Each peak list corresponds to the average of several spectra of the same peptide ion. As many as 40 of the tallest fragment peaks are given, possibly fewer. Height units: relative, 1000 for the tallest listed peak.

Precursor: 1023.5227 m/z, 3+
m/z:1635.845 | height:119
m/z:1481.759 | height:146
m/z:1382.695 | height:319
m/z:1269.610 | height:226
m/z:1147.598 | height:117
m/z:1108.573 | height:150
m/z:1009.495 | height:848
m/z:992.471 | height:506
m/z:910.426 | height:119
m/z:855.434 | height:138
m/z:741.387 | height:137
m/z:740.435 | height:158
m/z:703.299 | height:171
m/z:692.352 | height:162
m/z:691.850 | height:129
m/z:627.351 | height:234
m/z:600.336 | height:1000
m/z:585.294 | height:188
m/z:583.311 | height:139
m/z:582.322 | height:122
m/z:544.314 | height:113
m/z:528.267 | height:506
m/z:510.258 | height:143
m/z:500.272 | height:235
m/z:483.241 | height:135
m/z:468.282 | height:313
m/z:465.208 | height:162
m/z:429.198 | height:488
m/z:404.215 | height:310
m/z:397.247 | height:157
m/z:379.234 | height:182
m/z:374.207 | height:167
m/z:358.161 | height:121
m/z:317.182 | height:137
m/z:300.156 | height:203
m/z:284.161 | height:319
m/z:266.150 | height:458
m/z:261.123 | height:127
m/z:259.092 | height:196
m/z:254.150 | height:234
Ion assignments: 317.18 y3+; 404.22 y4+; 600.34 y6+; 300.16 b3+; 429.20 b4+; 528.27 b5+; 910.43 b9+; 1009.50 b10+; 1269.61 b12+; 1382.70 b13+; 1481.76 b14+; 582.32 y6-H2O+; 583.31 y6-NH3+; 510.26 b5-H2O+; 992.47 b10-NH3+; 1635.85 b16-H2O+; 500.27 a5+; 254.15 int. VGP; 259.09 int. EE; 261.12 int. PY; 266.15 int. PVS-H2O; 284.16 int. PVS; 358.16 int. EEV; 374.21 int. PYI; 397.25 int. PVSL; 468.28 int. PVSLA; 544.31 int. PYIVA
Call: GIEEVGPNNVPYIVATITSNSAGGQPVSLAN
Estimated confidence: 90%
Elemental formula: C133H214N36O47; Intensity explained: 79%; Species: Escherichia coli; Order taken from the database: G1-E3, G6-N9, P11-Y12, A15-Q25, P26-V27, L29-N31

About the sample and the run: Origin (species): Escherichia coli. Fragment ions were generated by HCD.